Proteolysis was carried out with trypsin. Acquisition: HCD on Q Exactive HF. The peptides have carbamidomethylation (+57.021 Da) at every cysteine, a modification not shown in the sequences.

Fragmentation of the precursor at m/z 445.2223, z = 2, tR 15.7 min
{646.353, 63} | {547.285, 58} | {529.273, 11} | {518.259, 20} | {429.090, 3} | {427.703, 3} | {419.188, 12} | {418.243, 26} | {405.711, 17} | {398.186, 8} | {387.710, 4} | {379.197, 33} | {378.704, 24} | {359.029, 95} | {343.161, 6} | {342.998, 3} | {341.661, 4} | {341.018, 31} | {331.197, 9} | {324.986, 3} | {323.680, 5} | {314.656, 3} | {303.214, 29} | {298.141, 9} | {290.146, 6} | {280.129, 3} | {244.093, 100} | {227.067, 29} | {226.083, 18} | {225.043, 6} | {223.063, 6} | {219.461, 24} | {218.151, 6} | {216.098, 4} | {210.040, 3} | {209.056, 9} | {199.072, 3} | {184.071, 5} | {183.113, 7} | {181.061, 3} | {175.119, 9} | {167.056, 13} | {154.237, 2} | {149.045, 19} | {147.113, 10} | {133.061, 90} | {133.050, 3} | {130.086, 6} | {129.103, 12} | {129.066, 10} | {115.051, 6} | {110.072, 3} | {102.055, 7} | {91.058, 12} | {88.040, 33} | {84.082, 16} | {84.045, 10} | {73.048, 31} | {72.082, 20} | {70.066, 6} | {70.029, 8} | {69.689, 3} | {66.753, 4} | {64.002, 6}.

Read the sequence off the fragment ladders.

Neutral precursor mass: 888.430 Da, from m/z 445.2223 at charge 2+.

y ions: C-terminus first, starting mass water plus a proton (19.018):
y1 147.113: +128.095 = K
y2 303.214: +156.101 = R
y3 418.243: +115.029 = D
y4 547.285: +129.042 = E
y5 646.353: +99.068 = V
From the final y ion to the full peptide (MH+): 243.08 = a gap, perhaps D + Q, or E + N, or G + W

b-ion series, N-terminus onward, starting at 1.007 (a proton):
b2 244.093: +243.086 = a gap, perhaps D + Q, or E + N, or G + W
b3 343.161: +99.068 = V

Putting the steps together: <243.086>VEDRK. This is not a full sequence.

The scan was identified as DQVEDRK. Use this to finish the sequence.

DQ weighs 243.086, for the gap of 243.086.
Calculated mass 888.430 Da; observed 888.430 Da.

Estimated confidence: high, 99%
Fragment annotation:
244.09 b2
646.35 y5
547.29 y4
379.20 y6-17^2
88.04 a1
303.21 y2
227.07 b2-17
418.24 y3
378.70 y6-18^2
72.08 imm. V
226.08 b2-18
84.08 imm. K-17
129.10 y1-18
529.27 y4-18
84.05 imm. E-18
147.11 y1
102.06 imm. E
130.09 y1-17
343.16 b3
323.68 y5^2
216.10 a2
387.71 y6^2